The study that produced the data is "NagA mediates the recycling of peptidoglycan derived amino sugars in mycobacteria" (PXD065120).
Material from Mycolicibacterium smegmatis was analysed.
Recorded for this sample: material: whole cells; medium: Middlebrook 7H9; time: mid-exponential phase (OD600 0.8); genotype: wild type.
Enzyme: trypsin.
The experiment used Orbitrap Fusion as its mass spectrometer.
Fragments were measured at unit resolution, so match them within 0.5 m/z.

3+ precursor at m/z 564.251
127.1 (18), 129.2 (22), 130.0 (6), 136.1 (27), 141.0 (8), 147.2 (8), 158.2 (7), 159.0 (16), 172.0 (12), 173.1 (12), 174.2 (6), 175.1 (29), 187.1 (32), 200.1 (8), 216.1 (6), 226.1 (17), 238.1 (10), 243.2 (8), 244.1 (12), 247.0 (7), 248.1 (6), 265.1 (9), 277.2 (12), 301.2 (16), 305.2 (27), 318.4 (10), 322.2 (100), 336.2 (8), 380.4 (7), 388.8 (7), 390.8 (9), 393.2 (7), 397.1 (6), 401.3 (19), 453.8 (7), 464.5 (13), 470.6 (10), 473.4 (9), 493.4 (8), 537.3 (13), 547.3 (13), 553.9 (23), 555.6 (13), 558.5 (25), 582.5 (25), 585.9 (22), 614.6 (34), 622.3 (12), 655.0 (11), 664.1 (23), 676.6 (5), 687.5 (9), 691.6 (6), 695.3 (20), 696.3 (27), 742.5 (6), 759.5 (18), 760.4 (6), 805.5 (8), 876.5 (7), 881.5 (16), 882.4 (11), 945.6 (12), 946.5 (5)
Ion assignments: 136.1 [imm(Y)] | 158.2 [y1-17] | 159.0 [imm(W)] | 172.0 [b3] | 175.1 [y1] | 301.2 [b4] | 305.2 [y2-17] | 322.2 [y2] | 380.4 [y6^2] | 393.2 [y3] | 473.4 [y7^2] | 537.3 [y8^2] | 558.5 [parent-18^3] | 585.9 [y9^2 or b11^2] | 614.6 [y10^2] | 622.3 [y5] | 759.5 [y6] | 945.6 [y7] | 946.5 [y7 isotope]
Matches:
#1 GGGEYGPQWHTQAM[Oxidation]R (confidence 99%)
Formula: C72H103N23O23S
Theoretical neutral mass: 1689.7318 Da
Backbone bonds with an ion: 10 of 14
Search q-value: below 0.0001
Precursor neutral mass: 1689.731 Da
Order taken from the database: G6-P7, T11-Q12